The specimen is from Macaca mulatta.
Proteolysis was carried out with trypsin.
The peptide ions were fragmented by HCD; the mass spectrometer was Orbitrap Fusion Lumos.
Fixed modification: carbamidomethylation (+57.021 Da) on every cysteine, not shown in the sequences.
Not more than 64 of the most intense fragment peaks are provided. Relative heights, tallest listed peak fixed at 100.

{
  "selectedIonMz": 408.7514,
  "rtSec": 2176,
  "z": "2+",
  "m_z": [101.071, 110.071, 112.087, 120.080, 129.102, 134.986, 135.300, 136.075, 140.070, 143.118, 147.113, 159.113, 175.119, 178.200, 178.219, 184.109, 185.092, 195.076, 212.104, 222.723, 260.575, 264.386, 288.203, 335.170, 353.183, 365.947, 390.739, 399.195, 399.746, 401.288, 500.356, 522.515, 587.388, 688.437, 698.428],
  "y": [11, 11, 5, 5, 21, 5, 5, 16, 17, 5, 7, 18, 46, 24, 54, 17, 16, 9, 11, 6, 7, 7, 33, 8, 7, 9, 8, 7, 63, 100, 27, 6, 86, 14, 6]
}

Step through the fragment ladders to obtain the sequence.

Precursor m/z = 408.7514, charge = 2+, neutral mass = 815.488 Da.

We read the y series from the C-terminus, starting from water plus a proton (19.018):
y1 175.119: +156.101 = R
y2 288.203: +113.084 = L/I
y3 401.288: +113.085 = L/I
y4 500.356: +99.068 = V
y5 587.388: +87.032 = S
y6 688.437: +101.049 = T
Step from the final y ion to the whole peptide (MH+): 128.06 = Q

QTSVLIR matches; calculated mass 815.487 Da. The steps do not tell L from I, so the letters chosen there are not shown by the ladders.

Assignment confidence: 99%
Assigned peaks:
m/z 175.119: y1
m/z 288.203: y2
m/z 401.288: y3
m/z 500.356: y4
m/z 587.388: y5
m/z 688.437: y6
m/z 212.104: b2-H2O
m/z 101.071: a1
m/z 399.746: parent-H2O(2+)
m/z 112.087: Imm-R-NH3